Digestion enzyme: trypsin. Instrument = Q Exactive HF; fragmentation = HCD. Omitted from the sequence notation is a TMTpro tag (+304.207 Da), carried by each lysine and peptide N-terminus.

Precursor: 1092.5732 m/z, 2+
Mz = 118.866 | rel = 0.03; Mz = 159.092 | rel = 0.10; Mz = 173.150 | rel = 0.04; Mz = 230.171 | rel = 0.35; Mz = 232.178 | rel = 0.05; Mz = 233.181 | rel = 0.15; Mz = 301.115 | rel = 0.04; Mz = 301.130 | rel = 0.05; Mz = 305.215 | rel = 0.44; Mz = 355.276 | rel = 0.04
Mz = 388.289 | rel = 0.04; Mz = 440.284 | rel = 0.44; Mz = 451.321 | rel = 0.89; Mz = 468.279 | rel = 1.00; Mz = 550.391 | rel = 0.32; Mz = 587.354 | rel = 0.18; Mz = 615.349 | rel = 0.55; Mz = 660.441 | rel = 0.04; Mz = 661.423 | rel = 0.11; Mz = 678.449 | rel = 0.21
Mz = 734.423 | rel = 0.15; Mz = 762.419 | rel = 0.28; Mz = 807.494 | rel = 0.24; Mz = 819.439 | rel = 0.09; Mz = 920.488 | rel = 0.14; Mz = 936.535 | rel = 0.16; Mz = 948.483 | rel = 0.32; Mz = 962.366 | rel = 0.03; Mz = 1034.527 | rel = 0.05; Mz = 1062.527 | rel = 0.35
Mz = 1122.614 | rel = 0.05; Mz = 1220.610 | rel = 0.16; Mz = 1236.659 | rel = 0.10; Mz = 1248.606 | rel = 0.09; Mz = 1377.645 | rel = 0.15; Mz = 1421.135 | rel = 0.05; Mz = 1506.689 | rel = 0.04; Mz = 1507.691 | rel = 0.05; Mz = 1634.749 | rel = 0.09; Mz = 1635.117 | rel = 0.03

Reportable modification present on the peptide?
No, none.

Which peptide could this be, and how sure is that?
YFFGENWEEQVK
Reliability: firm

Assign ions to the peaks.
{"y1+": 451.321, "y2+": 550.391, "y3+": 678.449, "y4+": 807.494, "y5+": 936.535, "y6+": 1122.614, "y7+": 1236.659, "b1+": 468.279, "b2+": 615.349, "b3+": 762.419, "b4+": 819.439, "b5+": 948.483, "b6+": 1062.527, "b7+": 1248.606, "b8+": 1377.645, "b9+": 1506.689, "b10+": 1634.749, "y3-H2O+": 660.441, "y3-NH3+": 661.423, "a1+": 440.284, "a2+": 587.354, "a3+": 734.423, "a5+": 920.488, "a6+": 1034.527, "a7+": 1220.610, "internal-GEN": 301.115, "internal-NW": 301.130, "Imm-W": 159.092, "whole tag": 305.215, "b9+ isotope": 1507.691}

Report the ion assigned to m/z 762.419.
m/z 762.419 is identified as b3+, representing the first 3 residues (YFF), charge 1+.